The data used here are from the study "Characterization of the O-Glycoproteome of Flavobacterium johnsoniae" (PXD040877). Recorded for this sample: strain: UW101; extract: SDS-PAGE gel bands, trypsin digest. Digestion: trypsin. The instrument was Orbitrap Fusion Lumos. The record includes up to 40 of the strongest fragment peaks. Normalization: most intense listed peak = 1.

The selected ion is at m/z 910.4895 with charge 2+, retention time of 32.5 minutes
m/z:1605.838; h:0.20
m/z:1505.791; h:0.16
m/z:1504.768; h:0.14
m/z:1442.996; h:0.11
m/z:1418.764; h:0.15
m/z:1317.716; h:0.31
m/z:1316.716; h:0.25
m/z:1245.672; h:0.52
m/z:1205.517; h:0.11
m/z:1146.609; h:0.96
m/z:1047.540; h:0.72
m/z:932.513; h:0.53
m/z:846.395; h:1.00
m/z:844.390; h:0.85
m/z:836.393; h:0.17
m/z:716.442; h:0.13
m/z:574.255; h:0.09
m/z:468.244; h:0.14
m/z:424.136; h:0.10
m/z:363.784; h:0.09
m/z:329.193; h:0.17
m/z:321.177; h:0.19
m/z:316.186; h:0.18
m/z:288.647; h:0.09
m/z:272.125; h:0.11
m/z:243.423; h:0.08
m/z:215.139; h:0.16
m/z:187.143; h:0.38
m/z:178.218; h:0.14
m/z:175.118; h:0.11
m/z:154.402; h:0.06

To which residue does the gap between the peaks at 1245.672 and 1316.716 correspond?
A gap of 71.044 fits alanine (A), residue mass 71.037.

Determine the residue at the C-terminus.
It is arginine (R).

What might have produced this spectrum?
TITSTAVVDSESNVLKR
Confidence: high
Other contenders: none

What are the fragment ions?
y(1) (175.118) | y(6) (716.442) | y(8) (932.513) | y(9) (1047.540) | y(10) (1146.609) | y(11) (1245.672) | y(12) (1316.716) | y(15) (1605.838) | b(2) (215.139) | b(3) (316.186) | a(2) (187.143) | y(12) M+1 (1317.716)

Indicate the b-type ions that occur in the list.
b2 and b3.

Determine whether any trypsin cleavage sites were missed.
1; cleavage was missed after K16.

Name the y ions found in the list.
y1, y6, y8, y9, y10, y11, y12 and y15.